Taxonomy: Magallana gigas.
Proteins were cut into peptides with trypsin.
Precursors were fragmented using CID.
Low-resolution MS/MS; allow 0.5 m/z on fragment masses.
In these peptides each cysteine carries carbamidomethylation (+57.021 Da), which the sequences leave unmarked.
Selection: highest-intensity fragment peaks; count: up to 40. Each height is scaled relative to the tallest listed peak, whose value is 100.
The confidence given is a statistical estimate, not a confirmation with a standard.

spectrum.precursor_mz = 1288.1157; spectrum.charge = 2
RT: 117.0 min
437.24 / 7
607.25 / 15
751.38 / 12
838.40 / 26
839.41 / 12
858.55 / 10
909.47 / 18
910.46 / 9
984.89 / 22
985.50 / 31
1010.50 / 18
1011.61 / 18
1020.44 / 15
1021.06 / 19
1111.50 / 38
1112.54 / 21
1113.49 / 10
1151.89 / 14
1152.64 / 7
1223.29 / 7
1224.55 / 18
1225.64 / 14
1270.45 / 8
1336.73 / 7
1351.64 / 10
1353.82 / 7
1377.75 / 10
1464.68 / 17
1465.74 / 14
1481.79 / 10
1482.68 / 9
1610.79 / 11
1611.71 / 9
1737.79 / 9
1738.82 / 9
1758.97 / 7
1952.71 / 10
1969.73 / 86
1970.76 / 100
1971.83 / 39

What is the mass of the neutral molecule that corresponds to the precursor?
2574.217 Da, calculated as (m/z − 1.00728) × 2.

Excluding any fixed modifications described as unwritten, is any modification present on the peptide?
No modification to report.

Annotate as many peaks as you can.
751.38 y7+, 838.40 y8+, 909.47 y9+, 1010.50 y10+, 1111.50 y11+, 1224.55 y12+, 1353.82 y13+, 1481.79 y14+, 1610.79 y15+, 984.89 y18++, 1020.44 y19++, 1151.89 y21++, 437.24 b3+, 607.25 b5+, 1351.64 b11+, 1464.68 b12+, 1737.79 b15+, 1336.73 y13-NH3+, 1011.61 y19-H2O++, 839.41 y8+ M+1, 910.46 y9+ M+1, 1112.54 y11+ M+1, 1225.64 y12+ M+1, 1465.74 b12+ M+1, 1482.68 y14+ M+1, 1611.71 y15+ M+1, 1738.82 b15+ M+1

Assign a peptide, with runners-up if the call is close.
LCYVAPNFEQEITTASSTSSLEK
Est. probability: 99%

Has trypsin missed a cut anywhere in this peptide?
There are none.

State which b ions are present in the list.
b3, b5, b11, b12 and b15.

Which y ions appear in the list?
y7, y8, y9, y10, y11, y12, y13, y14, y15, y18, y19 and y21.

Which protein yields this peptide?
Actin (A0A8W8LZS8), residues 213 to 235.